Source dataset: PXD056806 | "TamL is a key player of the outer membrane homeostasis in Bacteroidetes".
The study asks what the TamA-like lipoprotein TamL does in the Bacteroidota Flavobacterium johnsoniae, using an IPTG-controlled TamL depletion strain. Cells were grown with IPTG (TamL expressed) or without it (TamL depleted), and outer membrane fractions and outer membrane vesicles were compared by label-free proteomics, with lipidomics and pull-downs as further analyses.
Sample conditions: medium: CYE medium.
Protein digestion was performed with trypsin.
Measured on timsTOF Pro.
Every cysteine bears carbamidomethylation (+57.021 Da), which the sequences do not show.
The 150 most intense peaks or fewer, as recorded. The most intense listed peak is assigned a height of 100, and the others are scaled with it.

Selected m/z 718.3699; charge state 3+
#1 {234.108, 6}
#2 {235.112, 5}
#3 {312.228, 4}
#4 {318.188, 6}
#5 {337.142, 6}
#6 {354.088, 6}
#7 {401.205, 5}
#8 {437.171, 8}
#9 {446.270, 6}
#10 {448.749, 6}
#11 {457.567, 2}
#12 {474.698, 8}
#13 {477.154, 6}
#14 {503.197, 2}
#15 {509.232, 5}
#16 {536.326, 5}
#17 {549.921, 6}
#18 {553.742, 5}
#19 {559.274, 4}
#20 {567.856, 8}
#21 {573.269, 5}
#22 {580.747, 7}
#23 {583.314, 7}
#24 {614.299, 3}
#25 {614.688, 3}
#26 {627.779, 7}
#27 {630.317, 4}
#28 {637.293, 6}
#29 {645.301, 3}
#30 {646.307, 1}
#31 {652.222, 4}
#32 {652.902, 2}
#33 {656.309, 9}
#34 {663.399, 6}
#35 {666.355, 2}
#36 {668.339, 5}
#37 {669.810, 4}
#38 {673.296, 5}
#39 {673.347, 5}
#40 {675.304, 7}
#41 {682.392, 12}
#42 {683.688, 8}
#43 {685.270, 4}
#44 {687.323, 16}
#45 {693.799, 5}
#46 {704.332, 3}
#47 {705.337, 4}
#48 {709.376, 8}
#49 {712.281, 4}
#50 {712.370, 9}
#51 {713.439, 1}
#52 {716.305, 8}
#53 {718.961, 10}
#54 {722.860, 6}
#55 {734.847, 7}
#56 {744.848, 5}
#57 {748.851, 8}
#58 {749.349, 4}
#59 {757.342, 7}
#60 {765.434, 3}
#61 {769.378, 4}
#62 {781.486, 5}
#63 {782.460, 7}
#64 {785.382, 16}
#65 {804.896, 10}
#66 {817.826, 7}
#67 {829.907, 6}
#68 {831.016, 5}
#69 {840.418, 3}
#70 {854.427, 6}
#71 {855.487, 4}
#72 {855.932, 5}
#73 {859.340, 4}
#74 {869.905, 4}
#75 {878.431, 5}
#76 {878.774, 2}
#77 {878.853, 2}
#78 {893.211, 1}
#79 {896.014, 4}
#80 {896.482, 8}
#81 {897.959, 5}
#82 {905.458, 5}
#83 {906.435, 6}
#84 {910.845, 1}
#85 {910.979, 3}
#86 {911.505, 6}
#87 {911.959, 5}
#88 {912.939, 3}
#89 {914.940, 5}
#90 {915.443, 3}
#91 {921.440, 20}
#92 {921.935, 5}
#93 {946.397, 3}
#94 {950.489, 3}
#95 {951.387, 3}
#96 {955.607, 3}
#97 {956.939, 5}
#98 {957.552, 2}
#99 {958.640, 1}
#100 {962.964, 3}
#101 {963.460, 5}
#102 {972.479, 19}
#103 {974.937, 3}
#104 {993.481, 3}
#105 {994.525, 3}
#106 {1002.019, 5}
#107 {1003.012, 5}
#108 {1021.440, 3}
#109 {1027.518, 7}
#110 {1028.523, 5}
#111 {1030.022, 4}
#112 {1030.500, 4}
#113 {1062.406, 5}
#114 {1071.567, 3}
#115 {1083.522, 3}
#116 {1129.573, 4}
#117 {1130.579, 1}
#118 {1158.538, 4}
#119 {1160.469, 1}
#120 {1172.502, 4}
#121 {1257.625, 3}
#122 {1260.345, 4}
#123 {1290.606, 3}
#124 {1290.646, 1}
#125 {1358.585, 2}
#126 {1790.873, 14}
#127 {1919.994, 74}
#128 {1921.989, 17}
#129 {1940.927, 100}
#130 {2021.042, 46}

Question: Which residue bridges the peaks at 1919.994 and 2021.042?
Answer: The two peaks differ by 101.048; this matches threonine (T), residue mass 101.048.

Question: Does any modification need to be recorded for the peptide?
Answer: No.

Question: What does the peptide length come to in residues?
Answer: Its length is 19 residues.

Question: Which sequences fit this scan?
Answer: VIVSWKENDGEDVVHLVTN (prob. 0.99)

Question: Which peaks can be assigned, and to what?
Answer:
1940.927 y17
1919.994 b17
2021.042 b18
921.440 y16²⁺
682.392 y6
712.370 parent-H2O³⁺
656.309 y12²⁺
896.482 y8
583.314 y5
1027.518 y18²⁺
448.749 y8²⁺
234.108 y2
446.270 y4
854.427 b15²⁺
921.935 y16²⁺ M+1
1002.019 b18-H2O²⁺
312.228 b3
1257.625 b11
912.939 y16-NH3²⁺
1071.567 b9
910.979 b16²⁺
713.439 b6

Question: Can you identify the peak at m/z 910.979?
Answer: m/z 910.979 represents b16²⁺, namely the first 16 residues (VIVSWKENDGEDVVHL), charge 2+.

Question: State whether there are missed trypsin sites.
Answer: 1 in total, after K6.

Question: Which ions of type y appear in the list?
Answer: y2, y4, y5, y6, y8, y12, y16, y17 and y18.